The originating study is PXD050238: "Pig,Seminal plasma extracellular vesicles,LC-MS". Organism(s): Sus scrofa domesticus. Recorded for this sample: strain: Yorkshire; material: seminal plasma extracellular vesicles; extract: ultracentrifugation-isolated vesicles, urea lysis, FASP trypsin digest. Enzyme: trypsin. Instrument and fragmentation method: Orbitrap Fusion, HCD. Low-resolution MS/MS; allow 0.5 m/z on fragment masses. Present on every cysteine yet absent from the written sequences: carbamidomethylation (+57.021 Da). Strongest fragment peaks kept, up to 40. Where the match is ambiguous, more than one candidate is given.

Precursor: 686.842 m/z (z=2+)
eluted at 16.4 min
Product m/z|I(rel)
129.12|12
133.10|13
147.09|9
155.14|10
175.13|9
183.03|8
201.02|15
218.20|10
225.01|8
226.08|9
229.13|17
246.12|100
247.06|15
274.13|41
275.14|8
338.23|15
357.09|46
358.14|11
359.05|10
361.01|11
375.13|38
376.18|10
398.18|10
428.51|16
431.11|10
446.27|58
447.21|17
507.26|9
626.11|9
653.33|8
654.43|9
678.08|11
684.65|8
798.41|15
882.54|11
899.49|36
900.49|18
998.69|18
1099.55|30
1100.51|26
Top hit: CLTVTNTHPMAK, very strong, 99%
Mods: only the fixed ones
Share of listed intensity explained: 67%
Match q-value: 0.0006
Observed mass: 1371.669 Da
Order not shown by the fragments: C1-L2, N6-H8, P9-M10
Annotated peaks:
* 129.12 = y1-H2O
* 133.10 = a1
* 147.09 = y1
* 218.20 = y2
* 246.12 = a2
* 274.13 = b2
* 357.09 = b3-H2O
* 358.14 = b3-H2O isotope
* 375.13 = b3
* 376.18 = b3 isotope
* 446.27 = y4
* 447.21 = y4 isotope
* 678.08 = parent-H2O++
* 798.41 = y7
* 899.49 = y8
* 900.49 = y8 isotope
* 1099.55 = y10
* 1100.51 = y10 isotope